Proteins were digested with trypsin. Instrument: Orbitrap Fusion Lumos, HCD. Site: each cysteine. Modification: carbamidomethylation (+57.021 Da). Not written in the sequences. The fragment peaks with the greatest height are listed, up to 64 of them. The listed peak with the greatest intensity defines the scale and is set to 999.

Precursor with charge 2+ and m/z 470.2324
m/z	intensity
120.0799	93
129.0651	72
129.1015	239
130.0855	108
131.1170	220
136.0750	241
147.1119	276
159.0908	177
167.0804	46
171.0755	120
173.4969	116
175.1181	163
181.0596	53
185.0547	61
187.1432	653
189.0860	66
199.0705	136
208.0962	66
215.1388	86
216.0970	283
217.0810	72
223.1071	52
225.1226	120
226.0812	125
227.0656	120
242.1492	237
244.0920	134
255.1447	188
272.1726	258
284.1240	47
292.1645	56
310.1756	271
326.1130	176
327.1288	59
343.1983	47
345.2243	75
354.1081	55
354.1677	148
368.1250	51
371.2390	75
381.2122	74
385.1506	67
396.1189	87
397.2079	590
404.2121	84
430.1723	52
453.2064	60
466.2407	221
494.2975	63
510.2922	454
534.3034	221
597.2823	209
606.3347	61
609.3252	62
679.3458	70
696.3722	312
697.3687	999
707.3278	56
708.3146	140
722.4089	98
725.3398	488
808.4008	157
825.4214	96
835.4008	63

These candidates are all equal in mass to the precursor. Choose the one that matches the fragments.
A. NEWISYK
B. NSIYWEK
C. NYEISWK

Pick A, NEWISYK. Matches among the b and y ions: 8 for A, 2 for B and 2 for C.

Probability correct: 99%
Identified fragments: 129.1015 -> y1-H2O; 130.0855 -> y1-NH3; 136.0750 -> imm Y; 147.1119 -> y1; 159.0908 -> imm W; 216.0970 -> a2; 226.0812 -> b2-H2O; 227.0656 -> b2-NH3; 244.0920 -> b2; 292.1645 -> y2-H2O; 310.1756 -> y2; 397.2079 -> y3; 430.1723 -> b3; 510.2922 -> y4; 679.3458 -> y5-NH3; 696.3722 -> y5; 825.4214 -> y6
Further peaks fit a co-eluting peptide: TIQMGSFR (2+), giving 175.1181 -> y1; 215.1388 -> b2; 343.1983 -> b3; 466.2407 -> y4; 597.2823 -> y5; 725.3398 -> y6